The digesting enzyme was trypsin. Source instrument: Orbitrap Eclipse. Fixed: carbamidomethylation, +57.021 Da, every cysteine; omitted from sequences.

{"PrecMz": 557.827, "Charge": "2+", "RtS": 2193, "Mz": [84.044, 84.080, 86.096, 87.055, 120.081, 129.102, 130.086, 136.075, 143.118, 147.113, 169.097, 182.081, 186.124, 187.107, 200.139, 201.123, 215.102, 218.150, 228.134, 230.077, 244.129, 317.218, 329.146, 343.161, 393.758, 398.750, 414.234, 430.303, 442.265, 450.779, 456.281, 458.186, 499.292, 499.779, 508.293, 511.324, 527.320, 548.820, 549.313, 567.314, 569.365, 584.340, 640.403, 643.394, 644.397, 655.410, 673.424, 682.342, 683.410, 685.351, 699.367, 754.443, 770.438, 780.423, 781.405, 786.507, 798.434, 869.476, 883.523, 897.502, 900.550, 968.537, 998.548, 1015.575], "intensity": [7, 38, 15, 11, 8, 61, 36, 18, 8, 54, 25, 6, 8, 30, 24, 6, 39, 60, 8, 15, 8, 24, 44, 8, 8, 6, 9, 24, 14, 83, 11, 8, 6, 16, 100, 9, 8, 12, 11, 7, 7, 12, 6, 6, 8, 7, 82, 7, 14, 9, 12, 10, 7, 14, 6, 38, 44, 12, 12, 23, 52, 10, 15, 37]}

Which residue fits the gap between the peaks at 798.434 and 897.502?
That is a gap of 99.068, so it matches valine (V) (residue mass 99.068).

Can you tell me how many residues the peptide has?
Number of residues: 10.

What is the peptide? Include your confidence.
1. VDNLDKLVAK: 99%

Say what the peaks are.
84.080 [immonium K-NH3]; 86.096 [immonium L/I]; 87.055 [immonium N]; 129.102 [y1-H2O]; 130.086 [y1-NH3]; 147.113 [y1]; 187.107 [a2]; 200.139 [y2-H2O]; 201.123 [y2-NH3]; 215.102 [b2]; 218.150 [y2]; 228.134 [internal NL]; 230.077 [internal DN]; 244.129 [internal DK]; 317.218 [y3]; 329.146 [b3]; 343.161 [internal DNL]; 393.758 [y7 2+]; 430.303 [y4]; 442.265 [y8-NH3 2+]; 450.779 [y8 2+]; 456.281 [internal DKLV]; 458.186 [internal DNLD]; 499.292 [y9-H2O 2+]; 499.779 [y9-NH3 2+]; 508.293 [y9 2+]; 548.820 [prec-H2O 2+]; 549.313 [prec-NH3 2+]; 655.410 [y6-H2O]; 673.424 [y6]; 685.351 [b6]; 770.438 [a7]; 780.423 [b7-H2O]; 781.405 [b7-NH3]; 786.507 [y7]; 798.434 [b7]; 883.523 [y8-NH3]; 897.502 [b8]; 900.550 [y8]; 968.537 [b9]; 998.548 [y9-NH3]; 1015.575 [y9]

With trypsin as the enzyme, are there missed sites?
No cut occurred after K6, so the count is 1.

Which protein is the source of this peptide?
Translocase of chloroplast 34 (TOC34, Q41009, Pisum sativum), residues 134 to 143.